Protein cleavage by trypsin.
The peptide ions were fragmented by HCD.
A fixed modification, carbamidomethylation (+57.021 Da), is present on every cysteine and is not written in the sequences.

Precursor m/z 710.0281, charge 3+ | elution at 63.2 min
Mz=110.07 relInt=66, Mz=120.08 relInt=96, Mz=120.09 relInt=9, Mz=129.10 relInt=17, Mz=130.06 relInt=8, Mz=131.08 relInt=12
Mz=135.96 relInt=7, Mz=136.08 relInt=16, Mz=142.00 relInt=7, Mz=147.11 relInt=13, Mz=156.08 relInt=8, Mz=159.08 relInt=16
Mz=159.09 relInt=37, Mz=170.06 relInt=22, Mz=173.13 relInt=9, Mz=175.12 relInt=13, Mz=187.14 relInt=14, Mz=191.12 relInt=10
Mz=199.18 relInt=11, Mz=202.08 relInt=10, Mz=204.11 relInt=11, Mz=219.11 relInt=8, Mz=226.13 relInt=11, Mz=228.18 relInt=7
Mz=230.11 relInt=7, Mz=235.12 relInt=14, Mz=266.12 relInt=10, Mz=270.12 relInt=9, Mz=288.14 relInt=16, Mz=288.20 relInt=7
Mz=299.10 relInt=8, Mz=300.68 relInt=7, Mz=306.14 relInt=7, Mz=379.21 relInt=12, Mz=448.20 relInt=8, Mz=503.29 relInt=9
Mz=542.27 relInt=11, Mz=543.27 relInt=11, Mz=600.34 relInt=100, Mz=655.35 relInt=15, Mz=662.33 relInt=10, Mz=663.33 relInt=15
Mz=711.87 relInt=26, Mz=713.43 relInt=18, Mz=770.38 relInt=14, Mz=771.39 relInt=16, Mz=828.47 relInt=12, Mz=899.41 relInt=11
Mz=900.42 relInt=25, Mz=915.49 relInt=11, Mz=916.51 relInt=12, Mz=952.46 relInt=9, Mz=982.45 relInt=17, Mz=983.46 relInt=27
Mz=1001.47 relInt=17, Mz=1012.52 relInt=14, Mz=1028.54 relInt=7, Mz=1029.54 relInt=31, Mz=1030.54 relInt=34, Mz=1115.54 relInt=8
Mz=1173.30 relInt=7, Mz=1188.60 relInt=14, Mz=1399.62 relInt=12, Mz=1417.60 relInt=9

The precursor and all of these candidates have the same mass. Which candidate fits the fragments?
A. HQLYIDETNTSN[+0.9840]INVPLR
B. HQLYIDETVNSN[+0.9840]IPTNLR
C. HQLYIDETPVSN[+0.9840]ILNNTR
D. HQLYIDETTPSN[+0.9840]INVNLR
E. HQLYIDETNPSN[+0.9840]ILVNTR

B; HQLYIDETVNSN[+0.9840]IPTNLR. Count the b and y ions that match: 9 for A, 15 for B, 7 for C, 8 for D and 7 for E.

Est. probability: 99%
Fragment ions: {"immonium H": 110.07, "immonium Y": 136.08, "y1": 175.12, "b2": 266.12, "y2": 288.20, "y5²⁺": 300.68, "b3": 379.21, "y4": 503.29, "b4": 542.27, "y5": 600.34, "b5": 655.35, "y6": 713.43, "b6": 770.38, "y7": 828.47, "b7": 899.41, "y8": 915.49, "b8-H2O": 982.45, "b8-NH3": 983.46, "y9-NH3": 1012.52, "y9": 1029.54, "y9+i": 1030.54}